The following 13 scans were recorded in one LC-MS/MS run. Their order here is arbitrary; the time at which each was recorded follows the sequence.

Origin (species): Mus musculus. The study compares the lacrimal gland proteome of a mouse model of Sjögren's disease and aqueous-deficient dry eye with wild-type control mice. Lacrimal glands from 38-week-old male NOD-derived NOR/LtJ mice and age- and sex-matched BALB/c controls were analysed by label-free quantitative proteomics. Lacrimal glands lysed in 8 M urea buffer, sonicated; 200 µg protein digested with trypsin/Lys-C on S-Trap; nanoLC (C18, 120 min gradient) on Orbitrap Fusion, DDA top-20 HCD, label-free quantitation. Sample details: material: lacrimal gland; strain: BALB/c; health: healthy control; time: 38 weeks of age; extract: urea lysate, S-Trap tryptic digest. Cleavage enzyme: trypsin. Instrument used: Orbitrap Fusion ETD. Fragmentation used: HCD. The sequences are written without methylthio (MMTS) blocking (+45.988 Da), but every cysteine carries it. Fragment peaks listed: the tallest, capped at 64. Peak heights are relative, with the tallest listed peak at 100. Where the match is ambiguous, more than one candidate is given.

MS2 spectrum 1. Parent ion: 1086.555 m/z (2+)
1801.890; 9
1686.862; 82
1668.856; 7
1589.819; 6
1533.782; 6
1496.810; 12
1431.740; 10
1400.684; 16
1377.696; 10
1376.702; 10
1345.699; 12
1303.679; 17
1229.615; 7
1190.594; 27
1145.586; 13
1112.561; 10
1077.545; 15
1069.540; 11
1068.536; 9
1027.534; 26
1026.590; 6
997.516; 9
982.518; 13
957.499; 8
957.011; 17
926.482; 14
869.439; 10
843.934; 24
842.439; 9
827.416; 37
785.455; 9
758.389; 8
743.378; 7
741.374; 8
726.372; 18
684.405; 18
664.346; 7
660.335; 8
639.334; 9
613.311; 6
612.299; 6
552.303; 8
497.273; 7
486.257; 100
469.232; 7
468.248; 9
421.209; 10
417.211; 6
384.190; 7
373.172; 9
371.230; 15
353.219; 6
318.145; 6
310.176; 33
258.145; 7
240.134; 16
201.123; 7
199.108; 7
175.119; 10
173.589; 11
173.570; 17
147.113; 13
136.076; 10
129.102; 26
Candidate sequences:
  KEIDPGTQLYTVTSSLEYK (99%)
Peak identities: 129.102 y1-H2O; 136.076 Imm-Y; 147.113 y1; 201.123 int(TV); 240.134 b2-H2O; 258.145 b2; 310.176 y2; 353.219 b3-H2O; 371.230 b3; 384.190 int(PGTQ); 421.209 y3-H2O; 468.248 b4-H2O; 469.232 b4-NH3; 486.257 b4; 497.273 int(PGTQL); 552.303 y4; 639.334 y5; 660.335 int(PGTQLY); 664.346 b12-H2O++; 726.372 y6; 741.374 b7; 758.389 b14-H2O++; 827.416 y7; 843.934 y15++; 869.439 b8; 926.482 y8; 982.518 b9; 1027.534 y9; 1077.545 parent-H2O++; 1145.586 b10; 1190.594 y10; 1229.615 b11-NH3; 1303.679 y11; 1345.699 b12; 1431.740 y12; 1533.782 b14; 1589.819 y14; 1668.856 y15-H2O; 1686.862 y15; 1801.890 y16
Retention time: 66.5 min

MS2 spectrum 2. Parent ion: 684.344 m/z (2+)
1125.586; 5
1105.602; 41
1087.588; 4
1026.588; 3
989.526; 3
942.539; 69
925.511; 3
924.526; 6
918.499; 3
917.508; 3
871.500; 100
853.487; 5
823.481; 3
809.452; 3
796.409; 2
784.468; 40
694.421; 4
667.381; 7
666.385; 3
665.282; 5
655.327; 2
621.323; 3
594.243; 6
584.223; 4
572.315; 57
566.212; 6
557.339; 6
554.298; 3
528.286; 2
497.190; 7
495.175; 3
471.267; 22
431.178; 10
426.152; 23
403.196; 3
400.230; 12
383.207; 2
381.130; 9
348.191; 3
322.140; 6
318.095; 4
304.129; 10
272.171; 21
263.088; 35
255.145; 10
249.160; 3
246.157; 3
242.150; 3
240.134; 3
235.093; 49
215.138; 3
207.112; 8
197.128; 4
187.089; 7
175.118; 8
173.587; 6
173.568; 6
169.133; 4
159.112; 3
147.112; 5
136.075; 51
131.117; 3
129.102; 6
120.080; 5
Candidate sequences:
  CLYASVLTAQPR (99%)
Peak identities: 136.075 Imm-Y; 175.118 y1; 197.128 int(LT-H2O); 215.138 int(LT); 235.093 a2; 255.145 y2-NH3; 263.088 b2; 272.171 y2; 304.129 int(YAS-H2O); 322.140 int(YAS); 348.191 int(LYA); 383.207 y3-NH3; 400.230 y3; 426.152 b3; 471.267 y4; 497.190 b4; 566.212 b5-H2O; 572.315 y5; 584.223 b5; 665.282 b6-H2O; 784.468 y7; 853.487 y8-H2O; 871.500 y8; 924.526 y9-H2O; 925.511 y9-NH3; 942.539 y9; 1087.588 y10-H2O; 1105.602 y10
Retention time: 59.0 min

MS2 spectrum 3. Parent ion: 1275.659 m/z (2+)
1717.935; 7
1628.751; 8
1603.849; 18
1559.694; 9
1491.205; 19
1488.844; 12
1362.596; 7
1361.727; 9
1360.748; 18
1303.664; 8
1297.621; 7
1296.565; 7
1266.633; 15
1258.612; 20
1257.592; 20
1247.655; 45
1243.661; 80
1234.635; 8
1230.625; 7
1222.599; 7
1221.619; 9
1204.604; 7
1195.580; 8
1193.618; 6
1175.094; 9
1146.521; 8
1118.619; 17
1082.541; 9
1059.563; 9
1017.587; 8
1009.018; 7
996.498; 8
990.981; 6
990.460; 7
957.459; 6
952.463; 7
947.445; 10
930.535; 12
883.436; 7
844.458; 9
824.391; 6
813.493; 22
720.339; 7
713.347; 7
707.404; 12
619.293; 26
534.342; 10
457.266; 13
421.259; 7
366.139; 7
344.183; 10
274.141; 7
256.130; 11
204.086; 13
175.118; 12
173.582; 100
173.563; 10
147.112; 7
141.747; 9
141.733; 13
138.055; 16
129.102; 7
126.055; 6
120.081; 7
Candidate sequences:
  TTAIM[Oxidation]ADNIDKIETSGPLELFVR (99%)
Peak identities: 120.081 Imm-F; 175.118 y1; 256.130 b3-H2O; 274.141 b3; 344.183 int(IET); 421.259 y3; 534.342 y4; 930.535 y8; 947.445 b9; 1009.018 y18++; 1017.587 y9; 1082.541 y19++; 1118.619 y10; 1230.625 y11-NH3; 1243.661 parent-CH4SO++; 1247.655 y11; 1266.633 parent-H2O++; 1303.664 b12; 1360.748 y12; 1488.844 y13; 1603.849 y14
Retention time: 85.3 min

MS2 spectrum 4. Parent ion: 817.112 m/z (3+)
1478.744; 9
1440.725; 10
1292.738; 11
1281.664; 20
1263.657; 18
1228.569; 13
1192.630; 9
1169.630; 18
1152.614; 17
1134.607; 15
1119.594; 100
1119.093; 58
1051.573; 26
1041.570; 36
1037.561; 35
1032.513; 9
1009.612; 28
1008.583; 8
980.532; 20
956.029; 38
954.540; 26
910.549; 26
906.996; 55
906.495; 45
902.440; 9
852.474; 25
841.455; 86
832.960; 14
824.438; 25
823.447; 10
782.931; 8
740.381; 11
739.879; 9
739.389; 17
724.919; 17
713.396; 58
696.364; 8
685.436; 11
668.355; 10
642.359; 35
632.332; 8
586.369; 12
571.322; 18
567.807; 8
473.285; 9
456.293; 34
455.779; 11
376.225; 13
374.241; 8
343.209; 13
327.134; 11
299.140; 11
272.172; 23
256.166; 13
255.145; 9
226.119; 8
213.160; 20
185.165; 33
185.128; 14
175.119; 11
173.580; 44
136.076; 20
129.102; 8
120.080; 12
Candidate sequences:
  VIYYVFTDRPADVPQVILGAGR (99%)
Peak identities: 120.080 Imm-F; 136.076 Imm-Y; 175.119 y1; 185.165 a2; 213.160 b2; 376.225 b3; 455.779 y9++; 473.285 y5; 586.369 y6; 685.436 y7; 724.919 y14++; 832.960 y16++; 906.495 y17++; 906.996 y17++ iso1; 910.549 y9; 956.029 y18++; 1009.612 y10; 1037.561 y19++; 1119.093 y20++; 1119.594 y20++ iso1; 1292.738 y13; 1440.725 b12
Looks chimeric with: LGNVFHAIQATEQSIQAADLAPR/3 at m/z 817.43, with 272.172 y2; 343.209 y3; 456.293 y4; 571.322 y5; 642.359 y6; 668.355 b6; 713.396 y7; 739.389 b7; 841.455 y8; 852.474 b8; 954.540 y9; 980.532 b9; 1041.570 y10; 1051.573 b10; 1152.614 b11; 1169.630 y11; 1281.664 b12
Retention time: 78.9 min

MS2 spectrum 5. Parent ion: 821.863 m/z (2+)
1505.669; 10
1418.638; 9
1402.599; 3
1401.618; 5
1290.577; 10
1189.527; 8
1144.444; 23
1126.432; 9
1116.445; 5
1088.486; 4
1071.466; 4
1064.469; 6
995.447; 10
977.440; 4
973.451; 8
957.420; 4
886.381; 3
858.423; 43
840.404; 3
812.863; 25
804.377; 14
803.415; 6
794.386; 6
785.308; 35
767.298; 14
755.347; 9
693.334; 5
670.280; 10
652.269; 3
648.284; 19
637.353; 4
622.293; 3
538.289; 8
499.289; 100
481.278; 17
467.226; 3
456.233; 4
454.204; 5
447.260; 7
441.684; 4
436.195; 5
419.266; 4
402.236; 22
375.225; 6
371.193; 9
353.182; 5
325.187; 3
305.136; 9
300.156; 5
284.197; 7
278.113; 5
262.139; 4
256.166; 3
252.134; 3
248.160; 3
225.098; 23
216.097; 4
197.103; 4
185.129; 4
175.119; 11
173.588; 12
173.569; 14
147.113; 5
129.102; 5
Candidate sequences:
  HSQTTDDPLCPPGTK (99%)
Peak identities: 129.102 y1-H2O; 147.113 y1; 197.103 a2; 216.097 int(SQ); 225.098 b2; 248.160 y2; 252.134 int(PPG); 353.182 int(PPGT); 402.236 y4; 436.195 b4-H2O; 441.684 b8++; 454.204 b4; 481.278 y5-H2O; 499.289 y5; 648.284 y6; 652.269 b6-H2O; 670.280 b6; 767.298 b7-H2O; 785.308 b7; 812.863 parent-H2O++; 840.404 y8-H2O; 858.423 y8; 973.451 y9; 977.440 b9-H2O; 995.447 b9; 1088.486 y10; 1116.445 a10; 1126.432 b10-H2O; 1144.444 b10; 1189.527 y11; 1290.577 y12; 1401.618 y13-NH3; 1418.638 y13; 1505.669 y14
Retention time: 35.4 min

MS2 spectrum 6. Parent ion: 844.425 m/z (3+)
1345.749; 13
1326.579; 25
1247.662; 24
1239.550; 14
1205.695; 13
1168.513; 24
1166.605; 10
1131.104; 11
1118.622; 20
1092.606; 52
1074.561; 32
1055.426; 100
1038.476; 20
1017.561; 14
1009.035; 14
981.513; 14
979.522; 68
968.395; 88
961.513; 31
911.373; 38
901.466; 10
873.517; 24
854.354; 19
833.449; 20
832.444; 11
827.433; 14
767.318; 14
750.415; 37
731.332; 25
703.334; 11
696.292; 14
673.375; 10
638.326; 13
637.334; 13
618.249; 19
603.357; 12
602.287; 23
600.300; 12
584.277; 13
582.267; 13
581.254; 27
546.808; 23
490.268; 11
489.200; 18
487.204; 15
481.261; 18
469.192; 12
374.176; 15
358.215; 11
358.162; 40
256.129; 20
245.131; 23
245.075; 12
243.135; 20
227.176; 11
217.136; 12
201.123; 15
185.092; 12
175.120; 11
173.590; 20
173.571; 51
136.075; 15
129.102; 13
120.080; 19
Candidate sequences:
  DIVHTAITQIISALSGGSADLCGSR (99%)
Peak identities: 175.120 y1; 201.123 a2; 227.176 int(II); 481.261 b9-H2O++; 490.268 b9++; 546.808 b10++; 581.254 y5; 603.357 b11++; 637.334 b6; 673.375 b13-H2O++; 696.292 y6; 750.415 b7; 767.318 y7; 833.449 b8-H2O; 854.354 y8; 911.373 y9; 961.513 b9-H2O; 968.395 y10; 979.522 b9; 1055.426 y11; 1092.606 b10; 1168.513 y12; 1205.695 b11; 1239.550 y13; 1326.579 y14; 1345.749 b13-H2O
Retention time: 121.5 min

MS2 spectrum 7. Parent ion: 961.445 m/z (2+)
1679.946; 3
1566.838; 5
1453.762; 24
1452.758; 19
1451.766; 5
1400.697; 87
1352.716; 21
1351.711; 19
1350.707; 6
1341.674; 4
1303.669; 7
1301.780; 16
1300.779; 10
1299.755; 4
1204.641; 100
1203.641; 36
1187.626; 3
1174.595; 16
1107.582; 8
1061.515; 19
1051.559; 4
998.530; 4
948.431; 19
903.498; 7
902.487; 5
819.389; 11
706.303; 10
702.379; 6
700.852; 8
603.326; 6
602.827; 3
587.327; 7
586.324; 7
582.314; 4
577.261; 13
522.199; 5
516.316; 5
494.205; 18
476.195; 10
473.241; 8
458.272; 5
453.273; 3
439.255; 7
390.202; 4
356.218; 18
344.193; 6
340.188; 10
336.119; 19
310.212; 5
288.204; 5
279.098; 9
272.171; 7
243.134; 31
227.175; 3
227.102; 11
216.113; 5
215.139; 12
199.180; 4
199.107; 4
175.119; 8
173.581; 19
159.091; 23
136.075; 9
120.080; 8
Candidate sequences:
  YDGWPELLELEGCVPR (99%)
Peak identities: 136.075 Imm-Y; 159.091 Imm-W; 175.119 y1; 272.171 y2; 279.098 b2; 336.119 b3; 340.188 int(PEL); 356.218 int(ELL); 453.273 int(PELL); 494.205 a4; 522.199 b4; 577.261 y5; 582.314 int(PELLE); 700.852 y12++; 706.303 y6; 819.389 y7; 948.431 y8; 1061.515 y9; 1174.595 y10; 1400.697 y12
Retention time: 99.8 min

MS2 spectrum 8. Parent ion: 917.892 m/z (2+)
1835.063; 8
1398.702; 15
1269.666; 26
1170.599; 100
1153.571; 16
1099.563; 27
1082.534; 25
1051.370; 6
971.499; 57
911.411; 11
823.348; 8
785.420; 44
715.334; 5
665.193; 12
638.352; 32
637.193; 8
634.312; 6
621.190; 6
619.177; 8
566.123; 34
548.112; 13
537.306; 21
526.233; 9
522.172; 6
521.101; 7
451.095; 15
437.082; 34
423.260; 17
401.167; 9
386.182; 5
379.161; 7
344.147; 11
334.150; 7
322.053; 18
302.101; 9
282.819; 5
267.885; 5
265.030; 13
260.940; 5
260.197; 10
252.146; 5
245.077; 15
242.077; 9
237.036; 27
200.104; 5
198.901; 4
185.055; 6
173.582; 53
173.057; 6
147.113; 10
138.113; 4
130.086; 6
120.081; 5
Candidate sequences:
  DCGDEVAQWFTNYLK (99%)
Peak identities: 120.081 Imm-F; 130.086 y1-NH3; 147.113 y1; 173.057 int(GD); 200.104 int(AQ); 237.036 a2; 245.077 int(DE); 260.197 y2; 265.030 b2; 302.101 int(GDE); 322.053 b3; 344.147 int(DEV); 379.161 int(TNY); 386.182 int(AQW); 401.167 int(GDEV); 423.260 y3; 437.082 b4; 451.095 int(CGDE); 526.233 int(FTNY); 537.306 y4; 548.112 b5-H2O; 566.123 b5; 637.193 a6; 638.352 y5; 665.193 b6; 785.420 y6; 971.499 y7; 1082.534 y8-NH3; 1099.563 y8; 1153.571 y9-NH3; 1170.599 y9; 1269.666 y10; 1398.702 y11
Retention time: 109.2 min

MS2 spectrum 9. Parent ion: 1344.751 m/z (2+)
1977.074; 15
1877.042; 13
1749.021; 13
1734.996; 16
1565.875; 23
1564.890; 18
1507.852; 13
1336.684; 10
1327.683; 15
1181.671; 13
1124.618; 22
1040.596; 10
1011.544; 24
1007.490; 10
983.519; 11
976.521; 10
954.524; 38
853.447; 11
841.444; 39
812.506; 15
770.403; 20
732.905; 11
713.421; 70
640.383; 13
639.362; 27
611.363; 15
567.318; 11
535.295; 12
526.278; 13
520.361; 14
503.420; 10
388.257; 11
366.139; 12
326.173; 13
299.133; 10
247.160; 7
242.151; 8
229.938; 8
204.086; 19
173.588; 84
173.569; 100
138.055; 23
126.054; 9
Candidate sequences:
  FGLAHLMALGLGPWLAVEVPDLIQK (99%)
Peak identities: 242.151 int(IQ); 326.173 int(EVP); 388.257 y3; 526.278 b5; 567.318 int(PDLIQ); 639.362 b6; 713.421 y6; 732.905 b14++; 770.403 b7; 841.444 b8; 954.524 b9; 1011.544 b10; 1040.596 y9; 1124.618 b11; 1181.671 b12; 1507.852 y13; 1564.890 y14; 1734.996 y16; 1877.042 b18
Retention time: 109.3 min

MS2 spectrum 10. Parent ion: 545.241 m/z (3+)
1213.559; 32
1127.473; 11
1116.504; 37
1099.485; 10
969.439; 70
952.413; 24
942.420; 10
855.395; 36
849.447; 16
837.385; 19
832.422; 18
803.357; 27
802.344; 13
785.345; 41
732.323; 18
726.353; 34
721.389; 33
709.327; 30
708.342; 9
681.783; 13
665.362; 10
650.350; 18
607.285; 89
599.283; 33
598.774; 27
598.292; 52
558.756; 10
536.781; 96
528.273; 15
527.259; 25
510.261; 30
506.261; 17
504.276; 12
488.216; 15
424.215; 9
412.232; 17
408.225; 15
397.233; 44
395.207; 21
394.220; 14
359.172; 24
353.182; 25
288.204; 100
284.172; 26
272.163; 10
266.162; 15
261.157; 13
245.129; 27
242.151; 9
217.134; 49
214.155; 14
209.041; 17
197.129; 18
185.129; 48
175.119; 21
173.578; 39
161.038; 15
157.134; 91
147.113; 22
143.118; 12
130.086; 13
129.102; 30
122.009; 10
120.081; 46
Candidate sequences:
  LASCPFNEQADQHK (99%)
Peak identities: 120.081 Imm-F; 129.102 y1-H2O; 130.086 y1-NH3; 147.113 y1; 157.134 a2; 185.129 b2; 217.134 int(PF-CO); 245.129 int(PF); 266.162 y2-H2O; 272.163 b3; 284.172 y2; 359.172 int(PFN); 394.220 y3-H2O; 395.207 y3-NH3; 412.232 y3; 488.216 int(PFNE); 527.259 y4; 558.756 y9++; 598.292 y5; 598.774 y10-NH3++; 607.285 y10++; 681.783 y11++; 708.342 y6-H2O; 709.327 y6-NH3; 726.353 y6; 837.385 y7-H2O; 855.395 y7; 952.413 y8-NH3; 969.439 y8; 1099.485 y9-NH3; 1116.504 y9; 1213.559 y10
Looks chimeric with: QLQAIEFNK/2 at m/z 545.80, with 242.151 b2; 261.157 y2; 408.225 y3; 650.350 y5; 721.389 y6; 849.447 y7
Retention time: 42.0 min

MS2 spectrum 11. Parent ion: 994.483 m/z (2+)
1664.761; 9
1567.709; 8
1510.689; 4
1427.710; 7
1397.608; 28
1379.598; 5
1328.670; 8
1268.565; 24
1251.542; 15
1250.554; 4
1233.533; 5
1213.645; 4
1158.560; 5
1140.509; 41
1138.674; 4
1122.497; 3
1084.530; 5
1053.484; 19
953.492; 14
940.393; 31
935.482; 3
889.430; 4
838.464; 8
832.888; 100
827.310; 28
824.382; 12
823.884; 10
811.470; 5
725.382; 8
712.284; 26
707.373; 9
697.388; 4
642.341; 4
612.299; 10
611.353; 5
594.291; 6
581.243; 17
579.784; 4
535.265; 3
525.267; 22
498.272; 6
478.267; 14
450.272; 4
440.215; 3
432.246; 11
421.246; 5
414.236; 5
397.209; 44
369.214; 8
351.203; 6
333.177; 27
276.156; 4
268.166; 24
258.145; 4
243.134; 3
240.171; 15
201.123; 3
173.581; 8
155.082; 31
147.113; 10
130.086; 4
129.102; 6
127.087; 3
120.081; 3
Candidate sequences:
  [Gln->pyro-Glu]-QVIPGLEQSLLDMCVGEK (99%)
Peak identities: 127.087 int(PG-CO); 129.102 y1-H2O; 130.086 y1-NH3; 147.113 y1; 155.082 int(PG); 201.123 int(SL); 243.134 int(LE); 258.145 y2-H2O; 268.166 int(IPG); 276.156 y2; 333.177 y3; 397.209 int(PGLE); 414.236 y4-H2O; 421.246 b4; 432.246 y4; 450.272 a5; 478.267 b5; 525.267 int(PGLEQ); 581.243 y5; 612.299 int(PGLEQS); 712.284 y6; 823.884 y15-H2O++; 824.382 y15-NH3++; 827.310 y7; 832.888 y15++; 889.430 y16++; 935.482 b9; 940.393 y8; 1053.484 y9; 1122.497 y10-H2O; 1140.509 y10; 1250.554 y11-H2O; 1251.542 y11-NH3; 1268.565 y11; 1379.598 y12-H2O; 1397.608 y12; 1510.689 y13; 1567.709 y14; 1664.761 y15
Retention time: 122.0 min

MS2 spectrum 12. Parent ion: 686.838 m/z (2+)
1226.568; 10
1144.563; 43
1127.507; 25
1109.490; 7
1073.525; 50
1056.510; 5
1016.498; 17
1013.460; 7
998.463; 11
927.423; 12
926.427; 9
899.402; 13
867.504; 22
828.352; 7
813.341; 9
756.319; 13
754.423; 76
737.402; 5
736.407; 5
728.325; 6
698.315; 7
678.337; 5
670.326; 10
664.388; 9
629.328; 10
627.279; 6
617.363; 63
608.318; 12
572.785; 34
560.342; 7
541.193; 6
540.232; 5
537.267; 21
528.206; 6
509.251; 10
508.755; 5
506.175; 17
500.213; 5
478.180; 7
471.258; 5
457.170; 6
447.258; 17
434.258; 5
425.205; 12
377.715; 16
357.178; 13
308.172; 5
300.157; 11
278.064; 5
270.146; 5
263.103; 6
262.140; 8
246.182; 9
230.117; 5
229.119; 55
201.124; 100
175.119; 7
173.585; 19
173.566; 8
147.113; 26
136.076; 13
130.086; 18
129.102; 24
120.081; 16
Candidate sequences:
  DLAGCIHGLSNVK (99%)
Peak identities: 129.102 y1-H2O; 130.086 y1-NH3; 147.113 y1; 201.124 a2; 229.119 b2; 246.182 y2; 278.064 int(AGC); 300.157 b3; 308.172 int(IHG); 357.178 b4; 377.715 y7++; 434.258 y8++; 447.258 y4; 457.170 int(GCIH); 478.180 a5; 506.175 b5; 508.755 y9++; 537.267 y10++; 560.342 y5; 572.785 y11++; 617.363 y6; 629.328 y12++; 728.325 a7; 736.407 y7-H2O; 737.402 y7-NH3; 754.423 y7; 756.319 b7; 813.341 b8; 867.504 y8; 926.427 b9; 1013.460 b10; 1016.498 y9; 1073.525 y10; 1109.490 b11-H2O; 1127.507 b11; 1144.563 y11; 1226.568 b12
Retention time: 66.2 min

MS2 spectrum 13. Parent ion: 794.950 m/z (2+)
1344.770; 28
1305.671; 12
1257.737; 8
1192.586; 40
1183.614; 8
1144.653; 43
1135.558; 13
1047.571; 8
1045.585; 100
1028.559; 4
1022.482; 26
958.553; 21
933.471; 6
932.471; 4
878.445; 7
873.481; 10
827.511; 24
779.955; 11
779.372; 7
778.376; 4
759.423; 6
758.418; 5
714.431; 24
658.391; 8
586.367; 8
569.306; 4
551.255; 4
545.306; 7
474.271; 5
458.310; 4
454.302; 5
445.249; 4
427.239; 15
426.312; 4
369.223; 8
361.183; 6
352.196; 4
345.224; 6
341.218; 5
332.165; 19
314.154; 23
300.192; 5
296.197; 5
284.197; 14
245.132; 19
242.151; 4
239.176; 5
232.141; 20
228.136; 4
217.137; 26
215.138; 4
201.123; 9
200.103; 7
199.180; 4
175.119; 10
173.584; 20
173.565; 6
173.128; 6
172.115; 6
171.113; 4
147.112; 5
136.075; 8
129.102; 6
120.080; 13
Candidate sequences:
  MLSLVSMLQQLIGR (99%)
Peak identities: 171.113 int(IG); 173.128 int(LS-CO); 175.119 y1; 201.123 int(LS); 217.137 a2; 232.141 y2; 242.151 int(LQ); 245.132 b2; 284.197 int(LIG); 300.192 int(SLV); 314.154 b3-H2O; 332.165 b3; 345.224 y3; 427.239 b4-H2O; 445.249 b4; 458.310 y4; 586.367 y5; 714.431 y6; 827.511 y7; 958.553 y8; 1028.559 y9-NH3; 1045.585 y9; 1144.653 y10; 1257.737 y11; 1344.770 y12
Retention time: 111.8 min